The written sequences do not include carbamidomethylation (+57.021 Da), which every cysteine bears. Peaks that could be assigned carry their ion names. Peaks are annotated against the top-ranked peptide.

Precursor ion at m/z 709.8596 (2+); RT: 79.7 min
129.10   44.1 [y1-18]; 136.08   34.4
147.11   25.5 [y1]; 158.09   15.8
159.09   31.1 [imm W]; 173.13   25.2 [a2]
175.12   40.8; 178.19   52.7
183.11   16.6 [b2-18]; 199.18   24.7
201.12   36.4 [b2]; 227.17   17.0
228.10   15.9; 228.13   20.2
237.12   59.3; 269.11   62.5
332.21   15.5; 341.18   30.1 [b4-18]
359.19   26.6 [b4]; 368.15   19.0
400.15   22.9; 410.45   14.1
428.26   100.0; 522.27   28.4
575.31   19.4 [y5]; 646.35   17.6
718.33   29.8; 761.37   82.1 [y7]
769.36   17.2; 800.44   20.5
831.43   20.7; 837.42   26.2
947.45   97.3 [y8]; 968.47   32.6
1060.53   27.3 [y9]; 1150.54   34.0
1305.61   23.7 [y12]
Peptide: LSSALWGEDAELK
ID confidence: very high
Other candidates: n/a
PTMs: none | Explained intensity: 40% | Bonds covered: 7 of 12 | From protein: FERM and PDZ domain-containing protein 2 (FRMPD2, Q68DX3) | Measured neutral mass: 1417.705 Da | Residues whose order the peaks leave open: S3-A4, G7-E8, D9-L12

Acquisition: In terms of species, the sample is from Homo sapiens. Experimental condition: material: retinal pigment epithelium, organelle-enriched fraction; clinical group: early AMD (Minnesota Grading System stage 2). Digestion enzyme: trypsin. The measurements were made on Orbitrap Fusion Lumos.